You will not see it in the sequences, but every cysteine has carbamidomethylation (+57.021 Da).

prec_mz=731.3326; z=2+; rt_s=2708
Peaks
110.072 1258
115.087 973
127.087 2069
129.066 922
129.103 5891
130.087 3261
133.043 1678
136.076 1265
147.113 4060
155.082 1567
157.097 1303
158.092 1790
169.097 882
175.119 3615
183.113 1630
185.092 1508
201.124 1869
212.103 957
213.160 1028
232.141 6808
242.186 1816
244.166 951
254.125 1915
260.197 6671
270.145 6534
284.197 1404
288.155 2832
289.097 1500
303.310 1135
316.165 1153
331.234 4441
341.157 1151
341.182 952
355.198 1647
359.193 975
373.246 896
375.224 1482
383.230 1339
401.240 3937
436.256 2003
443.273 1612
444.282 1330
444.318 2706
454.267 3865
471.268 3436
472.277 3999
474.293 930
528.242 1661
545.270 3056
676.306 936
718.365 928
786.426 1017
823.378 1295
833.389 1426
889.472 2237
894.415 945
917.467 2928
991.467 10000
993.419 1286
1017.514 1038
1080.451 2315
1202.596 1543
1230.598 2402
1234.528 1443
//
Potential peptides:
* AGVGPSCDDEVDLK [near certain, 99%]
Mods: only the fixed ones | Calculated mass: 1460.6453 Da | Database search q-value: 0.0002 | Measured neutral mass: 1460.651 Da | Stretches of unproven order: A1-G2, G4-P5, D9-E10
Ion assignments:
b2	129.07
y1-H2O	129.10
y1-NH3	130.09
immonium C(cam)	133.04
y1	147.11
y2-H2O	242.19
y2	260.20
y3	375.22
y4	474.29
y6	718.37
y7	833.39
y8	993.42
y9	1080.45
y11	1234.53

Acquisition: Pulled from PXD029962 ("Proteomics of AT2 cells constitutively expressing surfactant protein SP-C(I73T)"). The biological source of the sample is Mus musculus. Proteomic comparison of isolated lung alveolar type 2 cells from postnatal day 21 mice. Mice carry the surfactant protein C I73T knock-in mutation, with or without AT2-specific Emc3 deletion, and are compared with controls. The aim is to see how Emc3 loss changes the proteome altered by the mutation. AT2 cells isolated, proteins extracted by MPLEx, reduced, alkylated, trypsin digested, C18 desalted; nanoLC (70 cm C18) on Q Exactive HF-X, data-dependent HCD, label-free. Sample conditions: strain: C57BL/6J; material: isolated lung alveolar type 2 cells; genotype: Sftpc I73T knock-in (I73T/CreERT). Protein digestion was performed with trypsin. The technique used to fragment the peptides was HCD.